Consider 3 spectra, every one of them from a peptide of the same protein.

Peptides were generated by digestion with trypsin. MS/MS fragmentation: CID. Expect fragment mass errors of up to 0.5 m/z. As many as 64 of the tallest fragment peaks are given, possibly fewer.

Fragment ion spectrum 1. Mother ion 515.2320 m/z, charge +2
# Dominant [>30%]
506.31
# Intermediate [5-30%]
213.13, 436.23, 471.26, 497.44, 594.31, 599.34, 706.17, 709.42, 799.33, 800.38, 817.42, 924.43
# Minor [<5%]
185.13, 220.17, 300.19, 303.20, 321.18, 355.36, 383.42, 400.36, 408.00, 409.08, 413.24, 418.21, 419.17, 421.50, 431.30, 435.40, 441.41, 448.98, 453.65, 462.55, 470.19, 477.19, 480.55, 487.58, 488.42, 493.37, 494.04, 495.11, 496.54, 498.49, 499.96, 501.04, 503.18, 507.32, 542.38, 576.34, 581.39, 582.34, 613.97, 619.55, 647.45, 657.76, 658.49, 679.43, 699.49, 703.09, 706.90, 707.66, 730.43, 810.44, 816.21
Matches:
#1 LVSMYDTNS, probability 0.99
Marked peaks:
185.13: a2
213.13: b2
321.18: y3
413.24: b4-18
418.21: y4-18
419.17: y4-17
431.30: b4
436.23: y4
506.31: p-18^2+
576.34: b5-18
581.39: y5-18
582.34: y5-18 isotope
594.31: b5
599.34: y5
709.42: b6
799.33: y7-18
810.44: b7
817.42: y7
924.43: b8

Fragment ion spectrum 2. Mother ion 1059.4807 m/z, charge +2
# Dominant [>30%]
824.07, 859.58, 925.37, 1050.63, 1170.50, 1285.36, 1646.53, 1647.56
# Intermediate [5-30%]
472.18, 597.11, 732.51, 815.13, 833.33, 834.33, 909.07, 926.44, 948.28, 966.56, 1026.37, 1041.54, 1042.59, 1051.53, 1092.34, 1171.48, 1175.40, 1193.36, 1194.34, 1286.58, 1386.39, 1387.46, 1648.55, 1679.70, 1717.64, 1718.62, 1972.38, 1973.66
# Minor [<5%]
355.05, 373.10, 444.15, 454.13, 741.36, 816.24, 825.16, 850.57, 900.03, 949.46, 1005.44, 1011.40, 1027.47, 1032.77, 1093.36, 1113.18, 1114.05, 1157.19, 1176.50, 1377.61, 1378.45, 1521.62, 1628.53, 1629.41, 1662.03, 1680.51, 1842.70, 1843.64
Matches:
#1 VSDVAPYTDGSTPSGSSAYEK, probability 0.99
Marked peaks:
373.10: a4
444.15: a5
454.13: b5-18
472.18: b5
597.11: y5
741.36: y7
815.13: b8-18 or y16-18^2+
824.07: y16^2+
833.33: b8
834.33: b8 isotope
859.58: y17^2+
909.07: y18^2+
925.37: y9
926.44: y9 isotope
948.28: b9
949.46: b9 isotope
966.56: y19^2+
1005.44: b10
1026.37: y10
1027.47: y10 isotope
1050.63: p-18^2+
1092.34: b11
1093.36: b11 isotope
1170.50: y12
1171.48: y12 isotope
1175.40: b12-18
1176.50: b12-18 isotope
1193.36: b12
1194.34: b12 isotope
1285.36: y13
1377.61: b14
1378.45: b14 isotope
1386.39: y14
1387.46: y14 isotope
1521.62: b16
1628.53: y16-18
1629.41: y16-18 isotope
1646.53: y16
1647.56: y16 isotope
1679.70: b18
1680.51: b18 isotope
1717.64: y17
1718.62: y17 isotope
1842.70: b19
1843.64: b19 isotope

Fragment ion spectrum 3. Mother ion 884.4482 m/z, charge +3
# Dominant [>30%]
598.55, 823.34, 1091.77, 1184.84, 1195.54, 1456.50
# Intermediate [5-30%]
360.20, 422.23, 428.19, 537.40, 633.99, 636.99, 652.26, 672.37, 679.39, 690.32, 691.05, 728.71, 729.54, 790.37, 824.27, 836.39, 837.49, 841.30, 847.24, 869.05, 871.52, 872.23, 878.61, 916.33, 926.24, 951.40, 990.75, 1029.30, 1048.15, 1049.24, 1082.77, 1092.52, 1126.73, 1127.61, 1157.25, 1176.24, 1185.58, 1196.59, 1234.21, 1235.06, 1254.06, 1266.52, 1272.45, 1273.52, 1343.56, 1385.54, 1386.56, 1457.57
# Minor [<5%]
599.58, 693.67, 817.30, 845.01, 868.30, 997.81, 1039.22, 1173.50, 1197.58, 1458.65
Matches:
#1 IAVWSDEDLKDLAPFDAIDDFKK, probability 0.99
Marked peaks:
422.23: y3
537.40: y4
598.55: y10^2+
633.99: y11^2+
636.99: b11^2+
652.26: y5
672.37: b6
690.32: y12^2+
728.71: b13^2+
790.37: y20^3+
823.34: y21^3+
836.39: y7
837.49: y7 isotope
868.30: y15^2+
878.61: p-18^3+
916.33: b8
951.40: y8
990.75: y17^2+
1029.30: b9
1048.15: y18^2+
1091.77: y19^2+
1184.84: y20^2+
1195.54: y10
1196.59: y10 isotope
1234.21: y21^2+
1266.52: y11
1272.45: b11
1273.52: b11 isotope
1385.54: b12
1386.56: b12 isotope
1456.50: b13
1457.57: b13 isotope

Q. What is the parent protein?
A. Pyruvate:ferredoxin oxidoreductase (SAMN02745229_01393, A0A1M5XY24, Butyrivibrio fibrisolvens).

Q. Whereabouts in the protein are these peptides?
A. IAVWSDEDLKDLAPFDAIDDFKK (183-205), VSDVAPYTDGSTPSGSSAYEK (661-681), LVSMYDTNS (1169-1177).

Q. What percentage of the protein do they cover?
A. Residue count: 53 covered of 1177 total (5%).